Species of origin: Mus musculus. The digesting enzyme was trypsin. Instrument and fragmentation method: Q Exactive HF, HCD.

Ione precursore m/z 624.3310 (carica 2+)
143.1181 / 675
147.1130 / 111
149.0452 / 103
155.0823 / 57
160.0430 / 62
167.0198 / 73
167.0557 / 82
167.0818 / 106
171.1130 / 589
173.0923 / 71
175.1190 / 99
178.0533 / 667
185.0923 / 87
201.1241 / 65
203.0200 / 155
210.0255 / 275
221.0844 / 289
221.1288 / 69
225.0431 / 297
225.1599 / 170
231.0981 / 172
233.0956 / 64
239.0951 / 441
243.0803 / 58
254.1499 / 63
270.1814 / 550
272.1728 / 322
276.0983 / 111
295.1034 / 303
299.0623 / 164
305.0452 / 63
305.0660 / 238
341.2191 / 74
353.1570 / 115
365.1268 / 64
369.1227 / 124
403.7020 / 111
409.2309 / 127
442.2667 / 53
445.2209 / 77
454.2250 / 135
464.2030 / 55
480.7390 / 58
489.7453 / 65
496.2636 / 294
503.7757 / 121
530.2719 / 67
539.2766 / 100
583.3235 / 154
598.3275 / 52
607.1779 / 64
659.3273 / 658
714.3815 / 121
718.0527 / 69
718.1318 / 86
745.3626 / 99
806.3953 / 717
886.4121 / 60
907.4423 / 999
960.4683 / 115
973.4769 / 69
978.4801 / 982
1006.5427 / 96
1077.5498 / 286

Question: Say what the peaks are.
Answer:
175.1190 y1
272.1728 y2
409.2309 y3
496.2636 y4
659.3273 y5
806.3953 y6
403.7020 y6^2+
907.4423 y7
454.2250 y7^2+
978.4801 y8
489.7453 y8^2+
1077.5498 y9
539.2766 y9^2+
171.1130 b2
270.1814 b3
341.2191 b4
442.2667 b5
445.2209 y7-H2O^2+
960.4683 y8-H2O
480.7390 y8-H2O^2+
530.2719 y9-H2O^2+
143.1181 a2
155.0823 internal AT-H2O
173.0923 internal AT

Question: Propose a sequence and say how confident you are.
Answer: GIVATFYSHPR, very high

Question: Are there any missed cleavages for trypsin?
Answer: No missed cleavages.

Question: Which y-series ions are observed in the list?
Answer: y1, y2, y3, y4, y5, y6, y7, y8 and y9.